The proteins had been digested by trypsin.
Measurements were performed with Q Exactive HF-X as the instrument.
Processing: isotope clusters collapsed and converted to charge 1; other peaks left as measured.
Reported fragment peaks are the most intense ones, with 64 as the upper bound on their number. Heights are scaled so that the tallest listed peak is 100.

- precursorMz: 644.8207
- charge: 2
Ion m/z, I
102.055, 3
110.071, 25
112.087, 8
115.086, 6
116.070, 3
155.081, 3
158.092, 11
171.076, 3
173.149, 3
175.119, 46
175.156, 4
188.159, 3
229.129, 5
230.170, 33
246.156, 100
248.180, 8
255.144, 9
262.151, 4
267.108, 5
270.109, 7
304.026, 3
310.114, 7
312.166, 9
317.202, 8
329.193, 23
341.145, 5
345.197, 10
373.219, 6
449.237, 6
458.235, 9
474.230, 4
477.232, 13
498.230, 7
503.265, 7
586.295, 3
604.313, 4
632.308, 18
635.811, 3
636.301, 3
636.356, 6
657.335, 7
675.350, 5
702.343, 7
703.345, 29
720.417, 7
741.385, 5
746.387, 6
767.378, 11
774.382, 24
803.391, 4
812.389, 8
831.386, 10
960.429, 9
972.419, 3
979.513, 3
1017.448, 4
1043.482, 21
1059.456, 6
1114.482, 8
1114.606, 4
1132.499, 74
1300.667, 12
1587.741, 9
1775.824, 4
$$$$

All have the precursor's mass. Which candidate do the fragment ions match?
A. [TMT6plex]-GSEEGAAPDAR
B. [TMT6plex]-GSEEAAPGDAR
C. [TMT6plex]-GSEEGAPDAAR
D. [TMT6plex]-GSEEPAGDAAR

Pick B, [TMT6plex]-GSEEAAPGDAR. Ion matches (b and y): 7 for A, 9 for B, 6 for C and 6 for D.

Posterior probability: 0.98
Ion assignments: 102.055 imm. E, 112.087 imm. R-NH3, 158.092 y1-NH3, 175.119 y1, 229.129 y2-NH3, 230.170 tag ion, 246.156 y2, 270.109 internal-PGD, 341.145 internal-APGD, 498.230 y5-NH3, 503.265 b3, 586.295 y6, 604.313 a4, 632.308 b4, 635.811 prec-H2O++, 636.301 prec-NH3++, 657.335 y7, 675.350 a5, 703.345 b5, 746.387 a6, 774.382 b6, 1043.482 b9